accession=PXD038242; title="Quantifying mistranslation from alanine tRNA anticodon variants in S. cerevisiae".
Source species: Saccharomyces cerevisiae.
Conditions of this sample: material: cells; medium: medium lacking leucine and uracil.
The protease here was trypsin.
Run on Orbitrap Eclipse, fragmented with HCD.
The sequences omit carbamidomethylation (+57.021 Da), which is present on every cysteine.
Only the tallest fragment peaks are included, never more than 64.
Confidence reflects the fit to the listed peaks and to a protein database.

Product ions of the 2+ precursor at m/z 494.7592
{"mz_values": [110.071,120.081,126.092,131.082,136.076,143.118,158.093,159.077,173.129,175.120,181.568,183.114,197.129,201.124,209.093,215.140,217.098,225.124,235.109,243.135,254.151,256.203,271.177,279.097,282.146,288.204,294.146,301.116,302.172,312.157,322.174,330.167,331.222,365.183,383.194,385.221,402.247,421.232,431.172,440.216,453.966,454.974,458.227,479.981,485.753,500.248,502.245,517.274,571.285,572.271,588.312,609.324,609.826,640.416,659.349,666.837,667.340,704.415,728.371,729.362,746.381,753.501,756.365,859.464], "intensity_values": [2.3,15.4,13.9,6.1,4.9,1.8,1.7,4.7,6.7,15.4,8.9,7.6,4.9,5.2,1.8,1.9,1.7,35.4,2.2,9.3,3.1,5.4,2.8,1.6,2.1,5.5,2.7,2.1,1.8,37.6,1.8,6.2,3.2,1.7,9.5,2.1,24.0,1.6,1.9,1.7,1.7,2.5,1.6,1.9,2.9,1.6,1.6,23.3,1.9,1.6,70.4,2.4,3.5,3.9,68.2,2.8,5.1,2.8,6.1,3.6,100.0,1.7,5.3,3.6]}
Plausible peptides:
#1 [Acetyl]-SLSAADNIR (0.90)
Modifications: acetylation on the N-terminus
Formula: C40H69N13O16
Calculated mass: 987.4985 Da
Precursor mass error: +5.4 ppm
Protein: Pre-mRNA-splicing factor ATP-dependent RNA helicase PRP43 (PRP43, P53131)
Position in protein: 612-620
Taxon: Saccharomyces cerevisiae
Neutral mass: 987.504 Da
Residues the ladder does not order: none
Assignments: 746.381 y7+, 588.312 y5+, 659.349 y6+, 312.157 b3-H2O+, 225.124 b2-H2O+, 402.247 y3+, 517.274 y4+, 175.120 y1+, 383.194 b4-H2O+, 243.135 b2+, 183.114 LS-H2O internal, 173.129 LS-CO internal, 330.167 b3+, 131.082 SA-CO internal, 728.371 y7-H2O+, 288.204 y2+, 201.124 LS internal, 159.077 SA internal, 729.362 y7-NH3+, 859.464 y8+, 485.753 p-H2O++, 271.177 y2-NH3+, 301.116 ADN internal, 385.221 y3-NH3+, 571.285 y5-NH3+, 215.140 a2+, 302.172 a3+, 365.183 y7-NH3++, 158.093 y1-NH3+, 500.248 y4-NH3+, 421.232 y8-H2O++